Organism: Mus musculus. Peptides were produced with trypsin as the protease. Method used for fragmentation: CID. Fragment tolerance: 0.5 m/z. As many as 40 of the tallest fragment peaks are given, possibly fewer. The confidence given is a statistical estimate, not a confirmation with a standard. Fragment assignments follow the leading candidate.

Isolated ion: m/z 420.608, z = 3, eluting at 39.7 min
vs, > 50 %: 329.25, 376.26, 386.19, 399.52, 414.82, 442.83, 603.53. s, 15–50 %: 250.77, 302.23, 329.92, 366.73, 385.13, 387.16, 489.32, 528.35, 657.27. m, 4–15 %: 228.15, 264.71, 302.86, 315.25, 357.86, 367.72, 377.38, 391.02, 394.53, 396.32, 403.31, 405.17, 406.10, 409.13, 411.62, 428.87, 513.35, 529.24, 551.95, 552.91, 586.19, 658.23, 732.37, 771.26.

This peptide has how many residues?
It has 7 residues.

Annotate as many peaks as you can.
302.23 (y3 2+); 329.25 (b1 or b4 2+); 366.73 (y4 2+); 376.26 (y1); 377.38 (y1 iso1); 386.19 (b5 2+); 414.82 (p-H2O 3+); 442.83 (b6 2+); 489.32 (y2); 603.53 (y3); 657.27 (b4); 658.23 (b4 iso1)

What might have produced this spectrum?
(+229.16)-VSLQNLK(+229.16), highly likely, 90%

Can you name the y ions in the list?
y1, y2, y3 and y4.

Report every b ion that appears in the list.
b4, b5 and b6.

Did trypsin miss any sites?
There are none.